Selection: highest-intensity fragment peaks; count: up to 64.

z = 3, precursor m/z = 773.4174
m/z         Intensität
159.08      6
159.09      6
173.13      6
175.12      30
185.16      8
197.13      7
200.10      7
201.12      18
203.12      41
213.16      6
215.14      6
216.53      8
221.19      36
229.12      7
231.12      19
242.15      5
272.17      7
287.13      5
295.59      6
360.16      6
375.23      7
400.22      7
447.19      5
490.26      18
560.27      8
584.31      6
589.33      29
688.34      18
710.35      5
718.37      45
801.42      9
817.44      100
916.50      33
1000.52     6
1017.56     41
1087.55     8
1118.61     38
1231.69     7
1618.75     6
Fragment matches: 159.08 = int(SA), 173.13 = int(SL-CO), 175.12 = y1, 197.13 = int(LT-H2O), 200.10 = int(AQ), 201.12 = int(SL), 203.12 = a2, 215.14 = int(LT), 229.12 = int(VE), 231.12 = b2, 242.15 = int(LQ), 287.13 = int(SAQ), 360.16 = b3, 375.23 = y3, 400.22 = y7-H2O(2+), 447.19 = b4, 490.26 = y4, 560.27 = b5, 589.33 = y5, 688.34 = b6, 718.37 = y6, 801.42 = b7, 817.44 = y7, 916.50 = y8, 1000.52 = y9-NH3, 1017.56 = y9, 1087.55 = b10, 1118.61 = y10, 1231.69 = y11
ID: MVESLQISAQLTTVVEVDVTR
Confidence: 99%
Not ruled out: none close
Theoretical neutral mass: 2317.2199 Da
Cleavages seen: 16 of 20
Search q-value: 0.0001
From protein: Dihydrolipoamide acetyltransferase component of pyruvate dehydrogenase complex (sucB, Q0RFF3)
Protein positions: 280-300
Stretches of unproven order: M1-V2, S8-Q10, V19-T20

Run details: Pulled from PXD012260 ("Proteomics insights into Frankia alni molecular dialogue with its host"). The material is from Frankia alni ACN14a. Sample conditions: strain: ACN14a. Enzymatic digestion was performed using trypsin. For these measurements the instrument was Q Exactive.